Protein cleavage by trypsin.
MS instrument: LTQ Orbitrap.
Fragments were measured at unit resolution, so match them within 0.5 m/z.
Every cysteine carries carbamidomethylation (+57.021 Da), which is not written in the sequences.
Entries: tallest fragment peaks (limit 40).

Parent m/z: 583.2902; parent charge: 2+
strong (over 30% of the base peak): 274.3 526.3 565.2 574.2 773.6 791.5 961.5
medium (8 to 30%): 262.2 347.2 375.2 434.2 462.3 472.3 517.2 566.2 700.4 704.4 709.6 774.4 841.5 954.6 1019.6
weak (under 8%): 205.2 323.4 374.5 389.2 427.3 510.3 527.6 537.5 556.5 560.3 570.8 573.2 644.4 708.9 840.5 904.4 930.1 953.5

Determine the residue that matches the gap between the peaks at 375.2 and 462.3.
Peak-to-peak difference 87.1; matches serine (S), residue mass 87.0.

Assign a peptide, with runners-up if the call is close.
1. GFGLSDEEIAK: secure, 99%

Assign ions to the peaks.
y7 (791.5), precursor-H2O++ (574.2), y9 (961.5), y6 (704.4), a4 (347.2), b3 (262.2), y9-H2O++ (472.3), b5 (462.3), b10 (1019.6), b4 (375.2), b2 (205.2), b6-NH3 (560.3), y8 (904.4)